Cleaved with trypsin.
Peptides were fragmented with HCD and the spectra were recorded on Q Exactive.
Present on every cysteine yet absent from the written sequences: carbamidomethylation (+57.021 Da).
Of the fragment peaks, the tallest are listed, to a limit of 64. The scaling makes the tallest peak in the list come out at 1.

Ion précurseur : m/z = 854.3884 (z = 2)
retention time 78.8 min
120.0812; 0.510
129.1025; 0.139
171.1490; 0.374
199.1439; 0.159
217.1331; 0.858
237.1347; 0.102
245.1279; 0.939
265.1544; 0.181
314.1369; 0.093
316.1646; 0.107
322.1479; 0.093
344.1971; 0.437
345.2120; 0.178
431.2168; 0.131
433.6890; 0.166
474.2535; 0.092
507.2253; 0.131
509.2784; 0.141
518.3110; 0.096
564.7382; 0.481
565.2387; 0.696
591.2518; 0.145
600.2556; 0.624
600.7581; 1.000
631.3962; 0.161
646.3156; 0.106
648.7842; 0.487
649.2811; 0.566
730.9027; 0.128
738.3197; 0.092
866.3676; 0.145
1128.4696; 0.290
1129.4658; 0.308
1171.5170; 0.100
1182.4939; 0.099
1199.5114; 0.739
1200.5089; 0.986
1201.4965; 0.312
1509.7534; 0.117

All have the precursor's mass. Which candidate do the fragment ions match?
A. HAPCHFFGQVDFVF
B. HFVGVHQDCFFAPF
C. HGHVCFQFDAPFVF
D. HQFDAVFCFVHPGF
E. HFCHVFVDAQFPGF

C, namely HGHVCFQFDAPFVF. b and y ion matches: 2 for A, 0 for B, 13 for C, 0 for D and 0 for E.

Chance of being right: 0.99
Peak labels:
m/z 265.1544: y2
m/z 509.2784: y4
m/z 431.2168: b4
m/z 591.2518: b5
m/z 738.3197: b6
m/z 866.3676: b7
m/z 433.6890: b7 2+
m/z 507.2253: b8 2+
m/z 1128.4696: b9
m/z 564.7382: b9 2+
m/z 1199.5114: b10
m/z 600.2556: b10 2+
m/z 648.7842: b11 2+
m/z 314.1369: b3-H2O
m/z 1182.4939: b10-NH3
m/z 1171.5170: a10
m/z 316.1646: internal APF
m/z 344.1971: internal PFV
m/z 120.0812: Imm-F
m/z 649.2811: b11 2+ isotope
m/z 1129.4658: b9 isotope
m/z 1200.5089: b10 isotope